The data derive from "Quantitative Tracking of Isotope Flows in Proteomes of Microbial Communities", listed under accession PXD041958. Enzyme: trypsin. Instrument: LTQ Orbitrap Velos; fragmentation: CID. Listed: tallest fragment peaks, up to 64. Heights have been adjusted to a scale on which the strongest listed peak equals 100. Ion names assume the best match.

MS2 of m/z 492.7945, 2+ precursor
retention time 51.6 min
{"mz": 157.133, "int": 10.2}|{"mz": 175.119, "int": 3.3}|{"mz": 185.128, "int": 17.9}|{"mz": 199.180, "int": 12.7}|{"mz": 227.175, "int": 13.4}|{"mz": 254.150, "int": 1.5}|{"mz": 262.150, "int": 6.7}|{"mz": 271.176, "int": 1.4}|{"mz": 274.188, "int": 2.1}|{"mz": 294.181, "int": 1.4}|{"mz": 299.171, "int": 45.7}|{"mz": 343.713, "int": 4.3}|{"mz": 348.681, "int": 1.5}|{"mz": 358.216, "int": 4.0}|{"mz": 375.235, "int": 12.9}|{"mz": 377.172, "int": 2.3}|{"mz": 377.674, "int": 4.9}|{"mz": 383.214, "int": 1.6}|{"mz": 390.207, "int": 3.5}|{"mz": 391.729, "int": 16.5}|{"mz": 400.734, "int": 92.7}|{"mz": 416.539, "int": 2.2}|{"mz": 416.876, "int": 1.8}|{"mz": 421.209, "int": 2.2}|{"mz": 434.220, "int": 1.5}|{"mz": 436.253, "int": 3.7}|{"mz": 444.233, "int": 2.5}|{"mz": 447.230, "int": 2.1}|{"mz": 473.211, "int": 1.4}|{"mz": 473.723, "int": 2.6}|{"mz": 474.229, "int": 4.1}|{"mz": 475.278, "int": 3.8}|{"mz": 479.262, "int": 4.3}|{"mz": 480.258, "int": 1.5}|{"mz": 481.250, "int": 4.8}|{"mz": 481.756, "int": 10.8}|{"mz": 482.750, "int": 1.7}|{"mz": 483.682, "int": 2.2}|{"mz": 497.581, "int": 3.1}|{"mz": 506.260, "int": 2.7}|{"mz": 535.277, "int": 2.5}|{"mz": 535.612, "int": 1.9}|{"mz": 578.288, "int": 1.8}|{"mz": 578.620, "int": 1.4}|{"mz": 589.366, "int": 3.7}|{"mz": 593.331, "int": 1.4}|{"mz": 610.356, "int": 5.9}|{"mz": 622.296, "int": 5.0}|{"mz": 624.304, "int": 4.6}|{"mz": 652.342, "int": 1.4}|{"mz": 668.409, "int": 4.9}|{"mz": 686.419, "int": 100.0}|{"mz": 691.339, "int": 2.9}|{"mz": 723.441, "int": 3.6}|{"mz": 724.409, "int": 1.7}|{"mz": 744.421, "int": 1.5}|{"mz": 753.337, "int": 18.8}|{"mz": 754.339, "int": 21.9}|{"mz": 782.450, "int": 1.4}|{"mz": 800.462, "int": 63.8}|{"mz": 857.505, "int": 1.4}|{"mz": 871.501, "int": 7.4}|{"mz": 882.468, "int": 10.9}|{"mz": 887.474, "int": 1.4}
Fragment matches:
m/z 175.119: y1
m/z 262.150: y2
m/z 375.235: y3
m/z 589.366: y5
m/z 686.419: y6
m/z 343.713: y6^2
m/z 800.462: y7
m/z 400.734: y7^2
m/z 871.501: y8
m/z 436.253: y8^2
m/z 185.128: b2
m/z 299.171: b3
m/z 610.356: b6
m/z 723.441: b7
m/z 668.409: y6-18
m/z 782.450: y7-18
m/z 391.729: y7-18^2
m/z 479.262: b5-18
m/z 593.331: b6-17
m/z 157.133: a2
m/z 271.176: a3
m/z 199.180: internal IL-28
m/z 227.175: internal IL
Ranking:
1. IANPTILSR	very strong
Modifications: none
Theoretical neutral mass: 983.5764 Da
Intensity explained: 74%
Bond coverage: 7 of 8
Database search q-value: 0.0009
Order not shown by the fragments: T5-I6